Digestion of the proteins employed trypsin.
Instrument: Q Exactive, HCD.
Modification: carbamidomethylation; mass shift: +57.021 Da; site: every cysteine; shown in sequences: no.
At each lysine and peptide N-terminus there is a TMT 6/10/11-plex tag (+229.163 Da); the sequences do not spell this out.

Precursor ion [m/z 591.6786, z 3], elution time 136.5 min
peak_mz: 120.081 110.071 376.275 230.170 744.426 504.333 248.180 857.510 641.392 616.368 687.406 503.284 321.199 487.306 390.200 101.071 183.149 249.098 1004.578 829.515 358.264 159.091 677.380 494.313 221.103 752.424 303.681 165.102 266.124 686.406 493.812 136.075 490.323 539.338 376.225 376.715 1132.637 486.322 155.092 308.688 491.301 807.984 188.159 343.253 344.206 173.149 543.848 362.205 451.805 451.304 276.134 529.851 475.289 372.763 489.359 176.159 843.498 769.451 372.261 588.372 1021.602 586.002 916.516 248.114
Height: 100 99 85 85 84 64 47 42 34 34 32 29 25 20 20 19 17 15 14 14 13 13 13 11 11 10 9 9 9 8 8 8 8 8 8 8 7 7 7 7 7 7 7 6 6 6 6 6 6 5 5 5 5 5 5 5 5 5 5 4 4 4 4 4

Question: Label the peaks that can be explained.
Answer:
- 101.07: immonium Q
- 110.07: immonium H
- 120.08: immonium F
- 230.17: tag ion
- 266.12: int QH
- 276.13: int FQ
- 321.20: y3^2
- 358.26: y1-18
- 362.21: a1
- 376.28: y1
- 376.72: y4-17^2
- 390.20: b1
- 475.29: a2
- 486.32: y2-18
- 487.31: y2-17
- 503.28: b2
- 504.33: y2
- 586.00: precursor-17^3
- 588.37: a3
- 616.37: b3
- 641.39: y3
- 687.41: b4
- 744.43: b5
- 752.42: y4-17
- 769.45: y4
- 829.52: a6
- 857.51: b6
- 916.52: y5
- 1004.58: b7
- 1132.64: b8

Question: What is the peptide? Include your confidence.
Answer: CLLAGLFQHQK, 99%

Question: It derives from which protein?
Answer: Lysophosphatidic acid phosphatase type 6 (Acp6, Q8BP40), residues 168 to 178.